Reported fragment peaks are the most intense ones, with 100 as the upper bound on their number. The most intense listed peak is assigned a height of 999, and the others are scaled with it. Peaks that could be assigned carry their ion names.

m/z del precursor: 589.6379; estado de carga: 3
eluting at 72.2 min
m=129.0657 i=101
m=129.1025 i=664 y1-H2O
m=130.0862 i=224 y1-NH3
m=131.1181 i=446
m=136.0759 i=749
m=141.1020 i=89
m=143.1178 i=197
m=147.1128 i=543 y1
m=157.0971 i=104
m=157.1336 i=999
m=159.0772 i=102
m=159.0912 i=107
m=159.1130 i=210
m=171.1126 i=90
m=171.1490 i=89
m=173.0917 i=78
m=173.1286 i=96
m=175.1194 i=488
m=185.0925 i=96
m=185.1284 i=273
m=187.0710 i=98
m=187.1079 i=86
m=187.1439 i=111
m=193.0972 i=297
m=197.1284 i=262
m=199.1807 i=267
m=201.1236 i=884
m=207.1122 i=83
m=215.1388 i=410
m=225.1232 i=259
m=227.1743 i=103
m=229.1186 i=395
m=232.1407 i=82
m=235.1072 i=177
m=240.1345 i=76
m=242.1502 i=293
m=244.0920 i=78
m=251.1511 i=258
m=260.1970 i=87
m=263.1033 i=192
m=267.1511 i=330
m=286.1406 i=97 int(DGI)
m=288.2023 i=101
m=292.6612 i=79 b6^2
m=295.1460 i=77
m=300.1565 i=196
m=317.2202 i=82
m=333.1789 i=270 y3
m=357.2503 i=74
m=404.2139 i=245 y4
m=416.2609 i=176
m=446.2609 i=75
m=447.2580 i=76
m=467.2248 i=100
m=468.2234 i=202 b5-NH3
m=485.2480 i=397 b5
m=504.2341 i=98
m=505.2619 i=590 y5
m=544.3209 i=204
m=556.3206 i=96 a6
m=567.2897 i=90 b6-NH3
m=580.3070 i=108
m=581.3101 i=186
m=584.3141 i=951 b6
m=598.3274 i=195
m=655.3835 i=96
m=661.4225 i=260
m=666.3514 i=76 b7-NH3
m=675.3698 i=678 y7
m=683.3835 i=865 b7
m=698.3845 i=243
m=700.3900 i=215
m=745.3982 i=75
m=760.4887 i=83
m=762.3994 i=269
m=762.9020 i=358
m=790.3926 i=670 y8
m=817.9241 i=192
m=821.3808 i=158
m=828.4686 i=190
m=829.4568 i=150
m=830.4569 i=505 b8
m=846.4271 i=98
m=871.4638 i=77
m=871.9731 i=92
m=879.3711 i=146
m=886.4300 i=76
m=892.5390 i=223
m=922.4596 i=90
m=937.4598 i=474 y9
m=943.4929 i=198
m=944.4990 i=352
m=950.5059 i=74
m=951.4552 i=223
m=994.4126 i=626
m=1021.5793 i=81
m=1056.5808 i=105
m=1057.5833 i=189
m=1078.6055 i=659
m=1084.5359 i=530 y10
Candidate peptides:
1. KGNANVVFFDGITAGEK (99%)
Modified residues: none | Chemical formula: C79H123N21O25 | Theoretical neutral mass: 1765.8999 Da | Precursor mass error: -4.5 ppm | Share of listed intensity explained: 33% | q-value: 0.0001 | Order taken from the database: K1-N5, G11-I12, G15-E16

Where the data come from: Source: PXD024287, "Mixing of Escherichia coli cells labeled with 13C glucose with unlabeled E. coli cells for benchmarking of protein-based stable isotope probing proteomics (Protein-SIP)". The analysed material came from Escherichia coli. Sample conditions: strain: K-12; material: cell pellet; medium: M9 minimal medium with glucose. The digesting enzyme was trypsin. The fragmentation method was HCD, and the measurements were made on Q Exactive Plus.